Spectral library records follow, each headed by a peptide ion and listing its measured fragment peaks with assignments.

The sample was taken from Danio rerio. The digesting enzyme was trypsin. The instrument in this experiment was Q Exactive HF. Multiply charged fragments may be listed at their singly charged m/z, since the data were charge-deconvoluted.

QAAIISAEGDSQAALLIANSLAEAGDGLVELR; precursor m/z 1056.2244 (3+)
2774.79 ... 5,
1740.93 ... 7 y17+,
1540.82 ... 7,
1539.78 ... 6 b16+,
1514.79 ... 25 y15+,
1498.78 ... 6,
1497.75 ... 9 y15-NH3+,
1444.74 ... 11,
1443.75 ... 30 y14+,
1426.71 ... 29 b15+,
1426.70 ... 35,
1329.69 ... 8 y13+,
1313.63 ... 50 b14+,
1313.61 ... 6,
1298.63 ... 6,
1295.61 ... 6 b14-H2O+,
1292.65 ... 10,
1291.67 ... 6,
1242.66 ... 41 y12+,
1242.60 ... 51 b13+,
1224.63 ... 6,
1209.58 ... 5,
1156.57 ... 10,
1147.06 ... 6,
1143.58 ... 8,
1129.58 ... 100 y11+,
1114.54 ... 14,
1111.55 ... 8 y11-H2O+,
1102.00 ... 5,
1097.53 ... 6,
1089.56 ... 5,
1060.54 ... 7,
1058.55 ... 69 y10+,
1044.51 ... 12,
1043.49 ... 16 b11+,
1041.55 ... 5,
1040.53 ... 8 y10-H2O+,
1025.49 ... 9 b11-H2O+,
984.47 ... 17,
956.48 ... 6 b10+,
930.50 ... 20,
929.51 ... 45 y9+,
907.48 ... 13,
858.47 ... 97 y8+,
801.45 ... 10 y7+,
784.42 ... 6 b8+,
753.38 ... 9,
715.28 ... 8,
686.42 ... 45 y6+,
643.31 ... 5,
640.29 ... 13,
610.30 ... 7,
586.28 ... 13,
530.23 ... 6,
516.32 ... 26 y4+,
497.31 ... 12 b5+,
417.25 ... 28 y3+,
384.23 ... 27 b4+,
367.20 ... 20 b4-NH3+,
339.21 ... 10,
288.20 ... 23 y2+,
279.14 ... 7,
271.14 ... 22 b3+,
217.28 ... 18
Confidence: 0.98

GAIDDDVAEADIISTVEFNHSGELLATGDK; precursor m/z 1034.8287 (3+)
2417.17 ... 100 y23+,
2217.10 ... 58 y21+,
1918.97 ... 29,
1805.84 ... 52,
1804.87 ... 77 y17+,
1718.81 ... 23,
1519.73 ... 28,
1518.68 ... 34,
1517.71 ... 51 y14+,
1461.72 ... 22,
1444.64 ... 24,
1401.64 ... 21,
1391.72 ... 23,
1388.68 ... 46 y13+,
1356.68 ... 23,
1241.61 ... 36 y12+,
1207.54 ... 46,
1189.59 ... 27,
1184.58 ... 24,
1174.07 ... 43,
1170.56 ... 22,
1155.55 ... 23,
1144.54 ... 42,
1127.56 ... 21 y11+,
1074.55 ... 24,
1073.52 ... 39,
1072.48 ... 38,
1071.49 ... 66,
1028.51 ... 20,
1017.47 ... 22,
1016.49 ... 34,
1004.48 ... 32,
990.50 ... 77 y10+,
956.50 ... 21,
923.39 ... 27,
903.47 ... 23 y9+,
902.93 ... 38 y17++,
881.42 ... 20,
860.42 ... 32,
812.39 ... 25,
686.30 ... 25 b7+,
604.33 ... 27 y6+,
602.80 ... 22,
548.29 ... 50,
491.25 ... 65 y5+,
459.17 ... 26 int(IDDD),
420.21 ... 48 y4+,
357.18 ... 42 b4+,
346.09 ... 20 int(DDD),
330.13 ... 20 int(DDV),
319.16 ... 44 y3+,
300.16 ... 43 int(AID),
276.17 ... 37,
242.15 ... 30 b3+,
229.12 ... 59,
228.13 ... 55,
217.25 ... 69,
204.09 ... 28,
201.12 ... 21,
197.13 ... 30,
183.11 ... 21,
175.12 ... 57,
159.09 ... 25,
147.11 ... 34 y1+
Confidence: 0.99